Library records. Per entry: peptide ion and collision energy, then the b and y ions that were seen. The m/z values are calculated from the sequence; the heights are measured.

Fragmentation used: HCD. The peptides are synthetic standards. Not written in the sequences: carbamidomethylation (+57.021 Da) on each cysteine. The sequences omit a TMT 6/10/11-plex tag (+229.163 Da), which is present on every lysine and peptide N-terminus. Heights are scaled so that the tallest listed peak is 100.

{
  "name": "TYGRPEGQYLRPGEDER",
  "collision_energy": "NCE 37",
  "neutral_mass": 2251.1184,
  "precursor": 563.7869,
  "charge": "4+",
  "mz": [971.490, 961.461, 773.368, 724.842, 702.305, 697.867, 693.343, 660.321, 650.329, 641.325, 631.810, 611.986, 605.253, 567.781, 559.793, 551.303, 517.614, 515.915, 495.764, 494.281, 467.253, 419.188, 354.206, 351.656, 331.218, 304.162, 175.119],
  "RelativeIntensity": [3, 3, 27, 7, 31, 9, 16, 20, 100, 19, 2, 7, 3, 2, 26, 9, 16, 3, 3, 6, 8, 4, 22, 7, 5, 77, 36],
  "label": ["y8", "y16++", "y13++", "y12++", "y6", "b10++", "b16+++", "y11++", "b15+++", "b9++", "y10++", "b14+++", "y5", "y9++", "b8++", "b3", "b11+++", "y13+++", "b7++", "b2", "b6++", "y3", "b4++", "y6++", "b1", "y2", "y1"]
}

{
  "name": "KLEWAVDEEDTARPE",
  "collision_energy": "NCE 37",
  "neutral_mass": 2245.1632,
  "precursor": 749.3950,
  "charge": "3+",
  "mz": [1417.623, 1231.544, 1160.507, 1061.438, 1015.634, 946.411, 923.485, 837.443, 829.555, 817.369, 779.930, 715.408, 700.512, 688.326, 650.887, 593.373, 587.428, 573.299, 543.839, 508.321, 472.251, 415.281, 401.214, 350.760, 294.218, 245.113, 148.060],
  "RelativeIntensity": [6, 9, 10, 22, 5, 25, 4, 13, 14, 14, 7, 12, 4, 14, 47, 24, 16, 57, 57, 48, 7, 100, 5, 15, 23, 45, 6],
  "label": ["y12", "y11", "y10", "y9", "b4", "y8", "b12++", "b10++", "b3", "y7", "b9++", "b8++", "b2", "y6", "b7++", "b6++", "b1", "y5", "b5++", "b4++", "y4", "b3++", "y3", "b2++", "b1++", "y2", "y1"]
}

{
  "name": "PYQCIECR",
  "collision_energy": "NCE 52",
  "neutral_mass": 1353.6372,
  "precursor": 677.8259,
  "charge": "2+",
  "mz": [1028.429, 891.460, 865.365, 778.376, 737.307, 618.345, 577.276, 490.286, 464.192, 335.150, 327.223, 175.119],
  "RelativeIntensity": [3, 2, 2, 17, 4, 68, 7, 88, 8, 94, 9, 100],
  "label": ["y7", "b5", "y6", "b4", "y5", "b3", "y4", "b2", "y3", "y2", "b1", "y1"]
}

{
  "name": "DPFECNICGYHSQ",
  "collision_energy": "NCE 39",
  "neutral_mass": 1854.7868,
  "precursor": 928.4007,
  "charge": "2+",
  "mz": [1485.634, 1322.571, 1265.549, 1105.519, 992.435, 878.392, 751.283, 718.361, 591.252, 589.318, 442.250, 371.167, 345.197, 234.108, 147.076],
  "RelativeIntensity": [2, 8, 5, 10, 41, 16, 4, 38, 3, 25, 12, 20, 100, 11, 7],
  "label": ["b10", "b9", "b8", "b7", "b6", "b5", "y6", "b4", "y5", "b3", "b2", "y3", "b1", "y2", "y1"]
}

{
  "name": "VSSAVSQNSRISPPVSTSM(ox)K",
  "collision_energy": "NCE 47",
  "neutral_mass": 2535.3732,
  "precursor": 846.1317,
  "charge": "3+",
  "mz": [1245.675, 1089.574, 1002.542, 994.544, 888.499, 798.423, 760.440, 724.411, 723.399, 673.408, 623.341, 574.340, 503.303, 416.271, 376.276, 329.239],
  "RelativeIntensity": [3, 9, 11, 2, 11, 4, 21, 2, 6, 55, 17, 100, 53, 38, 56, 72],
  "label": ["b10", "b9", "b8", "y7", "b7", "y5", "b6", "y11++", "b12++", "b5", "b10++", "b4", "b3", "b2", "y1", "b1"]
}

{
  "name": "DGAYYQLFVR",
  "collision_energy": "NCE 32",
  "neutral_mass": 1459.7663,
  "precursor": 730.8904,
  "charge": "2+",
  "mz": [1286.662, 1187.593, 1116.584, 1059.562, 1040.525, 988.525, 927.441, 825.462, 799.382, 662.398, 636.319, 534.340, 473.256, 421.256, 402.219, 345.197, 274.187, 175.119],
  "RelativeIntensity": [25, 41, 95, 11, 66, 31, 100, 23, 45, 7, 70, 7, 30, 9, 10, 55, 13, 96],
  "label": ["b9", "b8", "y9", "y8", "b7", "y7", "b6", "y6", "b5", "y5", "b4", "y4", "b3", "y3", "b2", "b1", "y2", "y1"]
}

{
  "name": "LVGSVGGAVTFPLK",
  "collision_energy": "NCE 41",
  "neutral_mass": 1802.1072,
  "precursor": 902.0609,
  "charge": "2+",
  "mz": [1217.745, 1118.677, 1070.641, 1061.656, 1004.634, 969.593, 933.597, 870.525, 834.529, 799.488, 742.466, 733.481, 685.445, 586.413, 499.344, 489.360, 442.323, 376.276, 343.254],
  "RelativeIntensity": [2, 3, 7, 1, 1, 12, 3, 22, 9, 17, 8, 14, 11, 82, 22, 7, 38, 74, 100],
  "label": ["y10", "y9", "b10", "y8", "y7", "b9", "y6", "b8", "y5", "b7", "b6", "y4", "b5", "y3", "b3", "y2", "b2", "y1", "b1"]
}

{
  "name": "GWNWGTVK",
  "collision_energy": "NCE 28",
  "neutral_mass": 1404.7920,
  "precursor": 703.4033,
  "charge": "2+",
  "mz": [1119.615, 1030.531, 933.536, 931.462, 830.415, 819.493, 773.393, 633.413, 587.314, 576.392, 475.344, 473.271, 376.276, 287.192],
  "RelativeIntensity": [10, 33, 43, 25, 19, 43, 45, 92, 69, 16, 32, 50, 100, 34],
  "label": ["y7", "b7", "y6", "b6", "b5", "y5", "b4", "y4", "b3", "y3", "y2", "b2", "y1", "b1"]
}

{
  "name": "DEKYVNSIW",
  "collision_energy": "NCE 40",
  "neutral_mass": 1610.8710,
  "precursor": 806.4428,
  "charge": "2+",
  "mz": [1294.704, 1267.688, 1207.672, 1093.629, 994.561, 831.498, 704.398, 647.856, 634.348, 604.340, 547.318, 497.784, 474.240, 345.197, 318.181, 205.097],
  "RelativeIntensity": [2, 2, 5, 4, 6, 6, 8, 65, 27, 100, 38, 42, 15, 24, 3, 11],
  "label": ["b7", "y8", "b6", "b5", "b4", "b3", "b8++", "b7++", "y8++", "b6++", "b5++", "b4++", "b2", "b1", "y2", "y1"]
}